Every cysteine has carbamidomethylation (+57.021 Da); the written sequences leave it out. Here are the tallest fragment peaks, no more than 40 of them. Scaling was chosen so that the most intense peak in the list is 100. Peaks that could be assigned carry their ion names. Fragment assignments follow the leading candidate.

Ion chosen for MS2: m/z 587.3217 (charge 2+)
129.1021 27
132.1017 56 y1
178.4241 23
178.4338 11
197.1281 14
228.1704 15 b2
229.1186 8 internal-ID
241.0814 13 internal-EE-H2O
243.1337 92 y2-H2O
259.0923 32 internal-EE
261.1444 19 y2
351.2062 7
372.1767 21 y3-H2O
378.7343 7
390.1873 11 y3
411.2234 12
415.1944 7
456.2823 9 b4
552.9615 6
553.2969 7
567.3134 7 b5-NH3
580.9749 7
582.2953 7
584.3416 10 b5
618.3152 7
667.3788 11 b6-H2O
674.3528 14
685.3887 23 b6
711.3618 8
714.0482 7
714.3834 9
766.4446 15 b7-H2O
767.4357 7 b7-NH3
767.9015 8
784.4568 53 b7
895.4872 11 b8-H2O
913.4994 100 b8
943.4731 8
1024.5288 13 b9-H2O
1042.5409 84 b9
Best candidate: VKIDQTVEEL 99%
Elemental formula: C51H88N12O19 | Calculated mass: 1172.6289 Da | Bond coverage: 7 of 9 | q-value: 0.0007 | Organism: Homo sapiens | Termini: one end was not made by the enzyme | Order not fixed by the main ion series: V1-K2, I3-D4

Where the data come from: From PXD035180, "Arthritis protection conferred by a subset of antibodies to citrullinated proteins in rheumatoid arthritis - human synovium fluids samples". Derived from Homo sapiens. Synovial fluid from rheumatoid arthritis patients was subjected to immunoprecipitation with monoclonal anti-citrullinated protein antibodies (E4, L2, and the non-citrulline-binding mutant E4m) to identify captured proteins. Sample details: material: synovial fluid, immunoprecipitated; clinical group: rheumatoid arthritis. The peptides result from digestion with trypsin. The instrument was Orbitrap Fusion Lumos, and the fragmentation method was HCD.